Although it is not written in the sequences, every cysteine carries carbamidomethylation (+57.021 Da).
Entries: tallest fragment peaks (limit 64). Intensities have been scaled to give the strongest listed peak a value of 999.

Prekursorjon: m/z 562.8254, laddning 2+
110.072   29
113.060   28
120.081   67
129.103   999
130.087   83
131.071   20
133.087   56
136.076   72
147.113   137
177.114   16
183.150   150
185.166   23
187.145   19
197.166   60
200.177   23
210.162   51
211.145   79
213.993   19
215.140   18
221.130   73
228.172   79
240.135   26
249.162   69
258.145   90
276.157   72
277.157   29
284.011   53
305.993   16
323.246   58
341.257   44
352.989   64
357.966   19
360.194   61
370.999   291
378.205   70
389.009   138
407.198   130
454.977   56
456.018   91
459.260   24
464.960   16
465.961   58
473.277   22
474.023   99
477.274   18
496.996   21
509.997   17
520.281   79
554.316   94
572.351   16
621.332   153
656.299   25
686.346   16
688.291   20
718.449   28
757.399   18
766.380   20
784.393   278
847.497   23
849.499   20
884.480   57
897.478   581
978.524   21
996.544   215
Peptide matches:
#1 KVIYTLMEK - 0.99
Modified residues: none; Chemical formula: C52H89N11O14S; Precursor error: +4.6 ppm; Explained intensity: 68%; Bonds covered: 8 of 8; From protein: Regulator of G-protein signaling 1 (RGS1, Q08116); Order taken from the database: none
Identified fragments: 129.103 is y1-H2O, 897.478 is y7, 784.393 is y6, 996.544 is y8, 621.332 is y5, 147.113 is y1, 407.198 is y3, 554.316 is prec-NH3 2+, 258.145 is y2-H2O, 130.087 is y1-NH3, 228.172 is b2, 211.145 is b2-NH3, 520.281 is y4, 136.076 is Y immonium, 276.157 is y2, 378.205 is int(IYT), 249.162 is int(IY-CO), 360.194 is int(IYT-H2O), 323.246 is b3-H2O, 210.162 is b2-H2O, 341.257 is b3, 277.157 is int(IY), 718.449 is b6, 200.177 is a2, 978.524 is b8, 849.499 is b7, 766.380 is y6-H2O, 187.145 is int(TL-CO), 215.140 is int(TL), 477.274 is int(VIYT)

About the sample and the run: The sample was prepared from Homo sapiens. Note that fragmentation was by HCD.